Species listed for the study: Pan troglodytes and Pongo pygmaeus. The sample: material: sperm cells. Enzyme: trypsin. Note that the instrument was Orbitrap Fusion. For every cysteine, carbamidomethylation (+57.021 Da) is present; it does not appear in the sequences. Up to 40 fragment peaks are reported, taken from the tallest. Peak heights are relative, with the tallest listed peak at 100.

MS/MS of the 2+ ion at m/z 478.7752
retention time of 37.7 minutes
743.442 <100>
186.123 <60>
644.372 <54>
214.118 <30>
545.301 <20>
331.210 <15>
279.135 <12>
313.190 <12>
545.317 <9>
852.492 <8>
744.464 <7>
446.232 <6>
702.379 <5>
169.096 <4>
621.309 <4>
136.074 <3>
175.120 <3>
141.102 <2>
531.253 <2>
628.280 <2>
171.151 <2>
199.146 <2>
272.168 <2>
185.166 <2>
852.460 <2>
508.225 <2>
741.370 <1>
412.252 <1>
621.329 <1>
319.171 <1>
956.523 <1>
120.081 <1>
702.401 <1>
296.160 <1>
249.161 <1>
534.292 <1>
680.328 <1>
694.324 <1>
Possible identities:
  NVVVVDGVR: 0.99
Mods: none
Matched intensity: 79%
Cleavages seen: 6 of 8
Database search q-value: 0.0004
Protein: Trifunctional enzyme subunit beta, mitochondrial (HADHB, Q5R1W7)
Location: 54-62
Species: Pan troglodytes
Matched peaks: y1 175.120 | y3 331.210 | y4 446.232 | y5 545.301 | y6 644.372 | y7 743.442 | b2 214.118 | b3 313.190 | b4 412.252 | b3-NH3 296.160 | a2 186.123 | VV internal 199.146